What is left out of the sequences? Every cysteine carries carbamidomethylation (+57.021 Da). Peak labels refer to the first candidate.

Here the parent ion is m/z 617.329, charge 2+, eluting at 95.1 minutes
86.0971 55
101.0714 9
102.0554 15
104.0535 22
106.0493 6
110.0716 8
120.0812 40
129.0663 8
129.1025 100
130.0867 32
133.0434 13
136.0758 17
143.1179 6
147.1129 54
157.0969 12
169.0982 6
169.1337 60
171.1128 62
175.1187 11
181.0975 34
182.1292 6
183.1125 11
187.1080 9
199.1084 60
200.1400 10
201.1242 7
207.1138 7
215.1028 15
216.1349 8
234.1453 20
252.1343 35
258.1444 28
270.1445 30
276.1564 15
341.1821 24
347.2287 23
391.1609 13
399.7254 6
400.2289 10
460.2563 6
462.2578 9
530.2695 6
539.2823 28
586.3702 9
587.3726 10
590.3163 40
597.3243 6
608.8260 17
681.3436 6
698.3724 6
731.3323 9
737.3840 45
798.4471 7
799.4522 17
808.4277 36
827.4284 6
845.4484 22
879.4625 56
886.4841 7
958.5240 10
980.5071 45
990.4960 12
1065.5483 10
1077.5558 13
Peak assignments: {"147.1129": "y1+", "234.1453": "y2+", "347.2287": "y3+", "462.2578": "y4+", "590.3163": "y6+", "737.3840": "y7+", "808.4277": "y8+", "879.4625": "y9+", "980.5071": "y10+", "1077.5558": "y11+", "539.2823": "y11++", "157.0969": "b2+", "130.0867": "y1-NH3+", "216.1349": "y2-H2O+", "129.1025": "a2+", "101.0714": "internal GA-CO", "129.0663": "internal GA", "171.1128": "internal PT-CO", "181.0975": "internal PT-H2O", "183.1125": "internal LS-H2O", "199.1084": "internal PT", "201.1242": "internal LS", "252.1343": "internal PTA-H2O", "270.1445": "internal PTA", "341.1821": "internal PTAA", "391.1609": "internal FGAD", "86.0971": "immonium L/I", "120.0812": "immonium F"}
Putative peptide: GVPTAAFGADLSK (0.99)
Intensity explained: 68%
Bond coverage: 10 of 12
Protein's organism: Caenorhabditis elegans

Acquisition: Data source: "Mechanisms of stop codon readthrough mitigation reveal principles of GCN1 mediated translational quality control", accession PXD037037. Species in the dataset: Caenorhabditis elegans and Homo sapiens. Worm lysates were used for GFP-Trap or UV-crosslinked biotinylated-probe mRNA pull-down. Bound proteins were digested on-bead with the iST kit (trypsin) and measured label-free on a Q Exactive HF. The protease here was trypsin. Fragmentation: HCD; instrument: Q Exactive HF.